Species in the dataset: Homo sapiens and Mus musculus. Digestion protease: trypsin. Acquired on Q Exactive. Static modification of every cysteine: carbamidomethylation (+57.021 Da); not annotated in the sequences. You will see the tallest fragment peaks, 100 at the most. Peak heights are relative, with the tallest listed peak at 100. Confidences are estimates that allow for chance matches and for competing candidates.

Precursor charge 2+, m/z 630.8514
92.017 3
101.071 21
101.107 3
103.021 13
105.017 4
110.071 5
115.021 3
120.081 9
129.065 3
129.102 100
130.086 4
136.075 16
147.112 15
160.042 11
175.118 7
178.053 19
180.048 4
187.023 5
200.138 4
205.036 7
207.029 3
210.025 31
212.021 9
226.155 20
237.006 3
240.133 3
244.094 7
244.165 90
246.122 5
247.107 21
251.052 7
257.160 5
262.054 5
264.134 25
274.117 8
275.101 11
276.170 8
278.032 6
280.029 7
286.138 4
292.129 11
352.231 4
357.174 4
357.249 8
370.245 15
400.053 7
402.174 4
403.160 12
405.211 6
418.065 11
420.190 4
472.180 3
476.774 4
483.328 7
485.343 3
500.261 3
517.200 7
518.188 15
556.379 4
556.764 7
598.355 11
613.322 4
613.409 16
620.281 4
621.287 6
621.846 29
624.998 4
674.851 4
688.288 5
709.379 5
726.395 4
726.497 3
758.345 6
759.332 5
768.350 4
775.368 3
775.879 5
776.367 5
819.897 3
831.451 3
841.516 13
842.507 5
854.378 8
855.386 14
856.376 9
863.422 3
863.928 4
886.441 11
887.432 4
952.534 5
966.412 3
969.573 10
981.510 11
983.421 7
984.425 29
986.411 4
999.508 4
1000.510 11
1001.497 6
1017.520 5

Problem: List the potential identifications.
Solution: QYQDLGAKIPK - 99%

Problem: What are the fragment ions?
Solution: 101.071 a1; 101.107 immonium K; 129.065 int GA; 129.102 y1-H2O; 130.086 y1-NH3; 136.075 immonium Y; 147.112 y1; 200.138 int AK; 226.155 y2-H2O; 244.094 int QD; 244.165 y2; 257.160 int GAK; 264.134 a2; 274.117 b2-H2O; 275.101 b2-NH3; 286.138 int DLG; 292.129 b2; 357.174 int QDL; 357.249 y3; 370.245 int LGAK; 402.174 b3-H2O; 403.160 b3-NH3; 420.190 b3; 476.774 y9-NH3(2+); 485.343 y4; 500.261 b9-H2O(2+); 517.200 b4-H2O; 518.188 b4-NH3; 556.379 y5; 613.409 y6; 621.846 p-H2O(2+); 688.288 b6-NH3; 726.497 y7; 758.345 b7-H2O; 759.332 b7-NH3; 776.367 b7; 841.516 y8; 886.441 b8-H2O; 887.432 b8-NH3; 952.534 y9-NH3; 969.573 y9; 999.508 b9-H2O; 1000.510 b9-NH3; 1017.520 b9
Another precursor seems to contribute: FKESFAEMNR [z=2] - 175.118 y1; 276.170 b2; 405.211 b3; 620.281 y5; 854.378 y7; 983.421 y8